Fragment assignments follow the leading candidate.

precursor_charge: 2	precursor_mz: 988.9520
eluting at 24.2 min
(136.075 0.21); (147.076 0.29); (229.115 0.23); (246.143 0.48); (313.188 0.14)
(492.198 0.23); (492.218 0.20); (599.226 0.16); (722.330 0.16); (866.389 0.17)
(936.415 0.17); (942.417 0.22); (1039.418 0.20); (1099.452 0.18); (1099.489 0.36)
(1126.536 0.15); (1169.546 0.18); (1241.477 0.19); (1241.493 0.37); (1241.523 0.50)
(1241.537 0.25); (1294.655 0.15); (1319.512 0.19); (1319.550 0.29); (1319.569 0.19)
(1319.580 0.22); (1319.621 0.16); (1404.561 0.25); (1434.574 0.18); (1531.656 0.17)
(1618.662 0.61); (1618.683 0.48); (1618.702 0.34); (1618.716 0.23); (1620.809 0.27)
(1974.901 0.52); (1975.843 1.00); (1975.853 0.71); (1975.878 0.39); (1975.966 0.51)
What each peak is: 147.08 -> y(1) +Q, 246.14 -> y(2) +V, 1294.66 -> y(11), 1620.81 -> y(13) +YY, 1241.49 -> b(11), 1404.56 -> b(12) +Y, 1618.66 -> b(14) +VD, 866.39 -> b(15)++ +I, 229.12 -> y(2)-NH3, 936.42 -> y(16)-H2O++, 136.08 -> imm(Y)
Best match: SPDGYYARSEDYVDIVQ (confidence 90%)
Mods: none
Elemental formula: C87H125N21O32
Theoretical neutral mass: 1975.8800 Da
Error: +4.8 ppm
Intensity explained: 27%
Protein's organism: Homo sapiens
Order taken from the database: S1-G4, A7-D11, V13-D14

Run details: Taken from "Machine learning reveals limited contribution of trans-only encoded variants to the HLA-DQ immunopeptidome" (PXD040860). The sample material stems from Homo sapiens. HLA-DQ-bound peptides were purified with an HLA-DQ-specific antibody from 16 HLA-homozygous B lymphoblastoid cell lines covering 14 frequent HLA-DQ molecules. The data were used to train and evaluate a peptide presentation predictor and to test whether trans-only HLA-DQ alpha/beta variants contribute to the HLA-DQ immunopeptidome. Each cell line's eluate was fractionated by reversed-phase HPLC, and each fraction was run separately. The sample: run type: fraction series; strain: IHW09063; material: HLA-homozygous B lymphoblastoid cells; medium: RPMI with 15% fetal bovine serum and sodium pyruvate; extract: HLA-DQ-bound peptides (SPVL3 antibody affinity eluate); fraction: RP-HPLC fraction 21. The samples were not digested with a protease. Instrument used: TripleTOF 5600.